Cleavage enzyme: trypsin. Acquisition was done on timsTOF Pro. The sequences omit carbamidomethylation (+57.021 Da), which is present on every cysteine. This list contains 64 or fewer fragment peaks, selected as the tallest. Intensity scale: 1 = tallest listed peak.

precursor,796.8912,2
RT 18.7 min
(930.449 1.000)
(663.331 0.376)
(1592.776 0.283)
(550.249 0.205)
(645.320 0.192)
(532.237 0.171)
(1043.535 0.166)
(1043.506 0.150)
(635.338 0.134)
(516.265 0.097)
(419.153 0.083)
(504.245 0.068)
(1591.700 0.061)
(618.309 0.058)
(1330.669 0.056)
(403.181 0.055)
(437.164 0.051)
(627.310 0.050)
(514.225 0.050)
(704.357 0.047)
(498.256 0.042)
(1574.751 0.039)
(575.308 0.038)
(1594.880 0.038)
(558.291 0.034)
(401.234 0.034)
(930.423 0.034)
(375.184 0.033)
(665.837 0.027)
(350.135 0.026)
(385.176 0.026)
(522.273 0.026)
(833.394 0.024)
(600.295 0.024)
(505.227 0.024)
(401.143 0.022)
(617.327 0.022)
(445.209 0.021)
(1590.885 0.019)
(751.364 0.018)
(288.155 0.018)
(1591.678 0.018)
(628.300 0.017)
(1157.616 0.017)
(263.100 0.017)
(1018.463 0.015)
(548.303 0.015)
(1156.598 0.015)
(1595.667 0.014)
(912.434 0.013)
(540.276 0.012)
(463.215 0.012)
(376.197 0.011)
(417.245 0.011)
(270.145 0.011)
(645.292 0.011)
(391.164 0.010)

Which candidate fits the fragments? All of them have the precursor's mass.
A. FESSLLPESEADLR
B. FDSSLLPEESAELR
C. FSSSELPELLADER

The answer is FDSSLLPEESAELR, option B. Matched b and y ions by option: 0 for A, 16 for B and 0 for C.

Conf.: very strong
Peak labels:
263.100	b2
270.145	internal SSL-H2O
288.155	internal SSL
350.135	b3
401.234	internal SSLL
403.181	internal DSSL
417.245	y3
419.153	b4-H2O
437.164	b4
522.273	y9++
532.237	b5-H2O
550.249	b5
558.291	y5-NH3
575.308	y5
635.338	a6
645.320	b6-H2O
663.331	b6
665.837	y12++
704.357	y6
833.394	y7
912.434	y8-H2O
930.449	y8
1018.463	b9
1043.535	y9
1156.598	y10
1330.669	y12
1592.776	precursor